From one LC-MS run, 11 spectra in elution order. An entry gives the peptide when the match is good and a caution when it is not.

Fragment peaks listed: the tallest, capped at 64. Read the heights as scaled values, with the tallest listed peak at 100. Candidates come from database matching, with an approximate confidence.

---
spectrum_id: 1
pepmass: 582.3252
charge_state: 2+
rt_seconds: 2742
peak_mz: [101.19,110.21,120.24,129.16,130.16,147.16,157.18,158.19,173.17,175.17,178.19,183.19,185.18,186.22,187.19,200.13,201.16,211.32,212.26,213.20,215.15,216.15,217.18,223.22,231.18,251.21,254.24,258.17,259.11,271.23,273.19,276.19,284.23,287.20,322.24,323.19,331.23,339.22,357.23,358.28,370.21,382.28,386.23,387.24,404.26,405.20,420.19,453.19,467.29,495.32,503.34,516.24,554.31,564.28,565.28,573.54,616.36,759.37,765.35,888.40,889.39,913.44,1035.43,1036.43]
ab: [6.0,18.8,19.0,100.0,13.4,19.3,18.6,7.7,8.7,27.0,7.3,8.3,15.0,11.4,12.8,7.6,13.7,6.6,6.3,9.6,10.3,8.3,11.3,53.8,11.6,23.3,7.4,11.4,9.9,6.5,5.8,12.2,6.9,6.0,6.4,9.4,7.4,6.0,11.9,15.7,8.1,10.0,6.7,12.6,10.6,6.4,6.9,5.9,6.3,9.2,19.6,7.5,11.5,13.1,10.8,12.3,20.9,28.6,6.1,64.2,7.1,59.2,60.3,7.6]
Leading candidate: KFEE[+14.0157]LVQTR (fairly confident)
Fragment matches: 888.40 [y7] | 1035.43 [y8] | 759.37 [y6] | 175.17 [y1] | 616.36 [y5] | 503.34 [y4] | 120.24 [imm F] | 157.18 [y1-H2O] | 387.24 [b3-H2O or y3-NH3] | 573.54 [parent-H2O++] | 276.19 [y2 or b2] | 258.17 [b2-H2O or y2-H2O] | 404.26 [y3] | 495.32 [b8++] | 1036.43 [y8 13C] | 889.39 [y7 13C] | 386.23 [y3-H2O] | 101.19 [a1]

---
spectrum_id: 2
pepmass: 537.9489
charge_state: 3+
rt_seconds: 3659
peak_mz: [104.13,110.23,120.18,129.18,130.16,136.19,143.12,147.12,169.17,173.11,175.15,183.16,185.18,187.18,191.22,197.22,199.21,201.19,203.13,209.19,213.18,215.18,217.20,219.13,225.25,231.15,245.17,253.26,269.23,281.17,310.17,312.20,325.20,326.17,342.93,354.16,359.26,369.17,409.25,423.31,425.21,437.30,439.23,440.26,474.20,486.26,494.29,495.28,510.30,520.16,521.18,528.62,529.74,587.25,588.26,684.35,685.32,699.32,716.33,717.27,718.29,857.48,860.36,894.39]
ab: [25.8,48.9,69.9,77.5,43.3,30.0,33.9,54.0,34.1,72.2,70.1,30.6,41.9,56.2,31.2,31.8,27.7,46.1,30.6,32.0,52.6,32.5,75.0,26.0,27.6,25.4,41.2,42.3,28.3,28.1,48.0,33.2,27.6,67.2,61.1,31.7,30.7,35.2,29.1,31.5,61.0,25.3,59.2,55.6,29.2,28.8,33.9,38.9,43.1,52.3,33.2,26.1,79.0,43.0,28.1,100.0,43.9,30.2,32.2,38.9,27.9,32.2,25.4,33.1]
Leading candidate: MLTSHFPLPFAGHR via the M+1 peak (confident)
Fragment matches: 684.35 [y6] | 217.20 [a2] | 175.15 [y1] | 120.18 [imm F] | 110.23 [imm H] | 685.32 [y6 13C] | 587.25 [y5] | 245.17 [b2] | 717.27 [b6] | 369.17 [y3] | 312.20 [y2] | 894.39 [y8] | 359.26 [b6++] | 104.13 [imm M]

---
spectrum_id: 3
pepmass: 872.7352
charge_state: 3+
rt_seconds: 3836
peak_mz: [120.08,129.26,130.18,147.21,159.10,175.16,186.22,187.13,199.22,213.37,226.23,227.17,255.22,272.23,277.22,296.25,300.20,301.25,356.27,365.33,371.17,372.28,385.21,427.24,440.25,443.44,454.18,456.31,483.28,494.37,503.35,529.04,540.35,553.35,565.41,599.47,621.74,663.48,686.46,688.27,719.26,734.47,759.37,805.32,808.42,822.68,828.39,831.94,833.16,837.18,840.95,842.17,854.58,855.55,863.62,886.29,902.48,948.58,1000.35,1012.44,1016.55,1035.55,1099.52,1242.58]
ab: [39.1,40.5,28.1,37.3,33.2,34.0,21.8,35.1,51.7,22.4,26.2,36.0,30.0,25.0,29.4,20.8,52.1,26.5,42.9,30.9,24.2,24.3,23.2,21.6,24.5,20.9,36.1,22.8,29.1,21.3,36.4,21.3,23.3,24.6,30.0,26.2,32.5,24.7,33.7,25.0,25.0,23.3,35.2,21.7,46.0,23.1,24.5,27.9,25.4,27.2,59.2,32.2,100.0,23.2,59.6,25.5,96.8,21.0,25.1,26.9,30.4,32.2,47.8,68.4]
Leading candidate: DAIATVNKQEDANFSNN[+0.9840]AM[+15.9949]AEAFK (tentative); else DAIATVNKQEDANFSN[+0.9840]NAM[+15.9949]AEAFK (doubtful)
Fragment matches (first sequence): 902.48 [y16++] | 300.20 [b3] | 1099.52 [y10] | 120.08 [imm F] | 147.21 [y1] | 759.37 [b14++] | 187.13 [b2] | 159.10 [a2] | 365.33 [y3] | 565.41 [y5] | 277.22 [y2-NH3] | 1012.44 [y9] | 272.23 [a3] | 553.35 [b6-H2O] | 371.17 [b4] | 186.22 [b4++] | 494.37 [y4]

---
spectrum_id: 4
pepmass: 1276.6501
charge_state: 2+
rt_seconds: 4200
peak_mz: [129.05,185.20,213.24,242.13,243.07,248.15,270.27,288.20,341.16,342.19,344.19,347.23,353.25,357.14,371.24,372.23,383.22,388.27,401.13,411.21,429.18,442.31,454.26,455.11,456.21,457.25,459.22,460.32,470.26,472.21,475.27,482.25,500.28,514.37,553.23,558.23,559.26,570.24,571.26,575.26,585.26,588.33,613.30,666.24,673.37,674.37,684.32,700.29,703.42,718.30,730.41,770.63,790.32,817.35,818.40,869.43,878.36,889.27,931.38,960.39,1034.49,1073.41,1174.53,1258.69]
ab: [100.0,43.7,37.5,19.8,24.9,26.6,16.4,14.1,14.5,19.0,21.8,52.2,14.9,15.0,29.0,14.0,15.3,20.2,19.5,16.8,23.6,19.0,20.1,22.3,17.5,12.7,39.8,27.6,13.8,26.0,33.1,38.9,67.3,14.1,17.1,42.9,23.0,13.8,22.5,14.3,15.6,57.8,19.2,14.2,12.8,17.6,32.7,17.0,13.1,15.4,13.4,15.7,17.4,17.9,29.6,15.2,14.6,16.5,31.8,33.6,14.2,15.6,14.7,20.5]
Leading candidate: VLESAIANAE[+14.0157]HNDGADIDDLKVTK (fairly confident)
Fragment matches: 129.05 [y1-H2O] | 500.28 [b5] | 588.33 [y5] | 347.23 [y3] | 185.20 [a2] | 482.25 [b5-H2O] | 213.24 [b2] | 475.27 [y4] | 684.32 [b7] | 931.38 [y8] | 818.40 [y7] | 248.15 [y2] | 472.21 [a5] | 429.18 [b4] | 401.13 [a4] | 613.30 [b6] | 342.19 [b3] | 411.21 [b4-H2O] | 585.26 [a6] | 718.30 [b14++] | 869.43 [b9] | 1174.53 [y11] | 666.24 [b7-H2O] | 703.42 [y6]

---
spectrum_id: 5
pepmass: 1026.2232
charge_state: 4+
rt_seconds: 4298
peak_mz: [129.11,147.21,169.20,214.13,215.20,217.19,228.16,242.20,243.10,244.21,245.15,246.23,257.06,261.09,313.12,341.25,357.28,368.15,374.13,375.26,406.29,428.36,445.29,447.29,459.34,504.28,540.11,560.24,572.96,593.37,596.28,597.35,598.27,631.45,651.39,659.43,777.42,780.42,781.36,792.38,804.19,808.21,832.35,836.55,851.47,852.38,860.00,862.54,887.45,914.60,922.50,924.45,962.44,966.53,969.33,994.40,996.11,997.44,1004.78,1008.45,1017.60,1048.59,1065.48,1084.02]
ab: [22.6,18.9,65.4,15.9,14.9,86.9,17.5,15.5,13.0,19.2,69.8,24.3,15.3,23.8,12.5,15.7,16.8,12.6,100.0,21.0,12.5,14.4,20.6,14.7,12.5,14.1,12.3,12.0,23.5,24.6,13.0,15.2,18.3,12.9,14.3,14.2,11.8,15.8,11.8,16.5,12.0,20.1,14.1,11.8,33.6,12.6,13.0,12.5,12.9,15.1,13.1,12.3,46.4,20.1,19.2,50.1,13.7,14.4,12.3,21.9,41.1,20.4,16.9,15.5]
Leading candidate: LMEIAQQQHAQQQAGSADASANN[+0.9840]AKDDDVVDAEFEEVK (doubtful); else LMEIAQQQHAQQQAGSADASAN[+0.9840]NAKDDDVVDAEFEEVK (doubtful)
Fragment matches (first sequence): 374.13 [b3] | 217.19 [a2] | 245.15 [b2] | 851.47 [y7] | 246.23 [y2] | 129.11 [y1-H2O] | 375.26 [y3] | 1048.59 [y19++ or y9-NH3] | 966.53 [y8] | 147.21 [y1] | 228.16 [y2-H2O or b2-NH3] | 1065.48 [y9] | 357.28 [y3-H2O] | 780.42 [y6] | 1084.02 [y20++] | 651.39 [y5] | 504.28 [y4] | 852.38 [y7 13C] | 459.34 [a4]

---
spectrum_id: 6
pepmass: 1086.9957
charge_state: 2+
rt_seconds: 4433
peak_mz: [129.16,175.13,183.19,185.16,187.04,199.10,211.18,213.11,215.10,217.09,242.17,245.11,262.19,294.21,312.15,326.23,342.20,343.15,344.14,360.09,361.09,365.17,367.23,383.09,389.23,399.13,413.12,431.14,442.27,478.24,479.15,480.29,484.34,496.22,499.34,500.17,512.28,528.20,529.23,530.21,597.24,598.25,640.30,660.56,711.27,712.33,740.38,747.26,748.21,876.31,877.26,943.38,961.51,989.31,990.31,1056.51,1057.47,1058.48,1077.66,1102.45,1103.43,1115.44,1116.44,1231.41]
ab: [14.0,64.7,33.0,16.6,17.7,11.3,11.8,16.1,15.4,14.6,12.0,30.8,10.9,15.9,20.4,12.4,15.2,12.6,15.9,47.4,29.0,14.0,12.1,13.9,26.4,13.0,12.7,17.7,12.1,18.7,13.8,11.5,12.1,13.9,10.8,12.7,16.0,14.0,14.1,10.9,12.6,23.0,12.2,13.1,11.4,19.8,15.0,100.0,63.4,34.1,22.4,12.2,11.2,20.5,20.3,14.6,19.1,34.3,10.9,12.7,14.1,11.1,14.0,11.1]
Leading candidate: DEDAPITAEQLLEPC[+57.0215]EGER via the M+1 peak (confident)
Fragment matches: 747.26 [y6] | 175.13 [y1] | 748.21 [y6 13C] | 360.09 [b3] | 876.31 [y7] | 245.11 [b2] | 877.26 [y7 13C] | 989.31 [y8] | 431.14 [b4] | 344.14 [y3-NH3] | 217.09 [a2] | 528.20 [b5] | 500.17 [a5] | 1102.45 [y9] | 413.12 [b4-H2O] | 1077.66 [parent-H2O++]

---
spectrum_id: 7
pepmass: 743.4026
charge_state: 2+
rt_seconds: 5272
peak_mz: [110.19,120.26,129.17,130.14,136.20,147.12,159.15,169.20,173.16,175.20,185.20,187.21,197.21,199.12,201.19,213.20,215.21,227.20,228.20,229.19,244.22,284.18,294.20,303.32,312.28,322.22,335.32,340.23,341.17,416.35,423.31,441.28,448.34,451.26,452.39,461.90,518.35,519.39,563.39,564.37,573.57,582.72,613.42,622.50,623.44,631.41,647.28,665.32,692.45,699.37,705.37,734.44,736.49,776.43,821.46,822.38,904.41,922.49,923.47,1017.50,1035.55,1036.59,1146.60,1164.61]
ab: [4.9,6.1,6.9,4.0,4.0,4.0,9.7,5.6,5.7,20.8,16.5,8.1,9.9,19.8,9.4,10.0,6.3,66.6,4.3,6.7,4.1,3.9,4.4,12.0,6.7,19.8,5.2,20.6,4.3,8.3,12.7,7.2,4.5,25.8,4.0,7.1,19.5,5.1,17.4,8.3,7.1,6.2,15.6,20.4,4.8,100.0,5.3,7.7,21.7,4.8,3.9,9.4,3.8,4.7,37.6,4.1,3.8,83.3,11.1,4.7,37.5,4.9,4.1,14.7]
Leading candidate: [-18.0106]-ELPELTEEFIKR (leaning)
Fragment matches: 631.41 [y10++] | 922.49 [y7] | 821.46 [y6] | 1035.55 [y8] | 451.26 [b4] | 692.45 [y5] | 175.20 [y1] | 622.50 [y10-H2O++] | 322.22 [b3] | 518.35 [y8++] | 563.39 [y4] | 1164.61 [y9] | 423.31 [a4] | 303.32 [y2] | 923.47 [b8] | 197.21 [a2] | 734.44 [parent-H2O++] | 416.35 [y3] | 564.37 [b5] | 665.32 [b6] | 461.90 [y7++] | 120.26 [imm F] | 647.28 [b6-H2O] | 1036.59 [y8 13C] | 776.43 [b7-H2O] | 294.20 [a3] | 822.38 [y6 13C] | 1146.60 [y9-H2O] | 452.39 [b4 13C]

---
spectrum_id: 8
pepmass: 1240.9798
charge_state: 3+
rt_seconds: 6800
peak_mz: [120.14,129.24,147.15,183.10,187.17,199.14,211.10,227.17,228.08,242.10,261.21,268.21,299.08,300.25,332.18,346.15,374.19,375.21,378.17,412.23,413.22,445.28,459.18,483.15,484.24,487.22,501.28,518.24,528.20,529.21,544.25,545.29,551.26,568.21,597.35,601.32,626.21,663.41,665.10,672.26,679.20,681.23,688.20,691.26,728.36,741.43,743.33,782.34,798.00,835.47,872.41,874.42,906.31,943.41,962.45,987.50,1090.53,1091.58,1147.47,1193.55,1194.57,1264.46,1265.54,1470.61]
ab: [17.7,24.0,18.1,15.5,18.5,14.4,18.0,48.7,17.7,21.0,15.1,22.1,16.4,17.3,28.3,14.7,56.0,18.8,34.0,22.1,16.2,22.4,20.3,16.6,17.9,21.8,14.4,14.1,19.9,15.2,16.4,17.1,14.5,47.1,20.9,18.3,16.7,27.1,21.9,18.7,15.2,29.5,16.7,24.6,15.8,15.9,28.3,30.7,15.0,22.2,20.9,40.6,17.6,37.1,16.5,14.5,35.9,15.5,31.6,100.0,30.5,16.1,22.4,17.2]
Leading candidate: KASQNTIEAFGPLLPEFLGGSADLAPSNLTLW[+3.9949]SGSK (tentative)
Fragment matches: 1193.55 [y11] | 568.21 [y5] | 943.41 [b9] | 1090.53 [b10] | 378.17 [y4] | 1147.47 [b11] | 782.34 [y7] | 1194.57 [y11 13C] | 681.23 [y6] | 743.33 [b7] | 872.41 [b8] | 597.35 [y11++] | 147.15 [y1] | 120.14 [imm F] | 1470.61 [b14 or b29++] | 1264.46 [y12 or b25++] | 183.10 [b2-NH3] | 1091.58 [b10 13C] | 679.20 [b13++]

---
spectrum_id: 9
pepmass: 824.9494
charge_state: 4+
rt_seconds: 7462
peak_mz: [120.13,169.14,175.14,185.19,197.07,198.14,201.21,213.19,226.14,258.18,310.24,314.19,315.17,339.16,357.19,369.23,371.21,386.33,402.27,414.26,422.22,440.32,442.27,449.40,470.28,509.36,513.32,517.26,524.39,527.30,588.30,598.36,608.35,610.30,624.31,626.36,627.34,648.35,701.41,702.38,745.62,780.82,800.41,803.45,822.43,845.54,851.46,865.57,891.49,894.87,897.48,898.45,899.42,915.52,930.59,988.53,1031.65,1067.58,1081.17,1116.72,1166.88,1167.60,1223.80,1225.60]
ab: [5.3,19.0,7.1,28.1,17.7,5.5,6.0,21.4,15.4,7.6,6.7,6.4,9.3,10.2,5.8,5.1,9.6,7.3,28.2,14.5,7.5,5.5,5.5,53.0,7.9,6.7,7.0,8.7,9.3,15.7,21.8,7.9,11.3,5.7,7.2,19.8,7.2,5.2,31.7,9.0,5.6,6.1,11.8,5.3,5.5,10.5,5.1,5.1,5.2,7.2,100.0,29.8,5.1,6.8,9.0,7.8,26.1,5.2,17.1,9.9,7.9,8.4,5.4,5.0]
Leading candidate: IVTGVGVPQITAVSDAVEALEGTGIPVIADGGIR plus a sodium ion in place of a proton (+21.982 Da), site not determined (fairly confident)
Fragment matches: 897.48 [y9] | 449.40 [y9++] | 701.41 [y7] | 898.45 [y9 13C] | 402.27 [y4] | 185.19 [a2] | 1031.65 [y21++] | 588.30 [y6] | 213.19 [b2] | 626.36 [b7] | 1081.17 [y22++] | 527.30 [b6] | 800.41 [y8] | 608.35 [b7-H2O] | 845.54 [y17++] | 1116.72 [y23++] | 371.21 [b4] | 930.59 [y19++] | 702.38 [y7 13C] | 517.26 [y5] | 598.36 [a7] | 470.28 [b5] | 627.34 [b7 13C] | 894.87 [y18++] | 175.14 [y1] | 509.36 [b6-H2O] | 314.19 [b3] | 442.27 [a5] | 1223.80 [y25++] | 1067.58 [y11] | 851.46 [b9] | 1225.60 [y13]

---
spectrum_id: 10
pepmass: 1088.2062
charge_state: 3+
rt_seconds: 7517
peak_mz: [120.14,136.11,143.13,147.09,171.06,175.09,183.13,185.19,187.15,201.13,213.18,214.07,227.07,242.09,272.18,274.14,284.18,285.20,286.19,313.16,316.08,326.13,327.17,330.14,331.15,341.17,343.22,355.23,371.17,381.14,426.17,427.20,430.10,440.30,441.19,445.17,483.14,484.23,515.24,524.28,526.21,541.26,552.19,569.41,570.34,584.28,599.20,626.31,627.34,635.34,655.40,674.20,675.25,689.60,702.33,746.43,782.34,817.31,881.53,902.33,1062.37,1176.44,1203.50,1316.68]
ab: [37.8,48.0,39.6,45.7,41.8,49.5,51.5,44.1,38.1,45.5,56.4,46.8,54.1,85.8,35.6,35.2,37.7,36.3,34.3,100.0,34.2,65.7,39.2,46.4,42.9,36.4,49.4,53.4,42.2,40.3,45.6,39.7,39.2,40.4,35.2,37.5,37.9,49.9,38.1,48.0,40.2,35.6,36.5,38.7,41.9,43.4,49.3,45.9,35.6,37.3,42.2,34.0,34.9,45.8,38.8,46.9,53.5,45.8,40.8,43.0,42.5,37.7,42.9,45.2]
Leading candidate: ITGGKNTATAAETSVQAPAQTQPIVGIGDGEDY via the M+2 peak (tentative)
Fragment matches: 136.11 [imm Y] | 426.17 [y3] | 655.40 [y6] | 187.15 [a2] | 483.14 [y4] | 272.18 [b3]

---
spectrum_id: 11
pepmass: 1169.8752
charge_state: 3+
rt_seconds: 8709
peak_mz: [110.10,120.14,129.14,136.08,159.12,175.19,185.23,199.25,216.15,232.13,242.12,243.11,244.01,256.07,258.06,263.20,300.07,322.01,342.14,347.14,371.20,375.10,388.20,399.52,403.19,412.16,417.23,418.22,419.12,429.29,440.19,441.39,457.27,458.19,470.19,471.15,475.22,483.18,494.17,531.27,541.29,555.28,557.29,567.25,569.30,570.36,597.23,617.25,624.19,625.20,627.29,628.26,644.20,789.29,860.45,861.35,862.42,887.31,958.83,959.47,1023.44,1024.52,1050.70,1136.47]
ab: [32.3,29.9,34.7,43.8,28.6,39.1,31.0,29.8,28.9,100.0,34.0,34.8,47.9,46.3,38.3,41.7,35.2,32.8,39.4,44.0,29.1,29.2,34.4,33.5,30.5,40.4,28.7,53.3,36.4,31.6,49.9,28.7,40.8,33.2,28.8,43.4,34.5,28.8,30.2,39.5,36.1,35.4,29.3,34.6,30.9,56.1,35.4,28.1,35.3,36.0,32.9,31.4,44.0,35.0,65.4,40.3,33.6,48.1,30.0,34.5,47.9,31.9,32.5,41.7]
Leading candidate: LERVTDAESNSTRYSYDGNGHLTEVM[+15.9949]FADGR via the M+1 peak (tentative)
Fragment matches: 232.13 [y2] | 418.22 [y4] | 347.14 [y3] | 136.08 [imm Y] | 175.19 [y1] | 625.20 [b16+++] | 243.11 [b2] | 110.10 [imm H] | 120.14 [imm F] | 371.20 [a3]

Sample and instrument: The sample is from Salmonella phage SPN3US. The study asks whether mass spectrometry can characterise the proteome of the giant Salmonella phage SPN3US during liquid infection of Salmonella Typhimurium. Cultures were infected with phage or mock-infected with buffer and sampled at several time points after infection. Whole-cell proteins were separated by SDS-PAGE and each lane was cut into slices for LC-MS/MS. Conditions of this sample: material: cells; medium: M9CA medium with glucose. Cleavage enzyme: trypsin. Instrument | Orbitrap Fusion Lumos. Expect fragment mass errors of up to 0.5 m/z.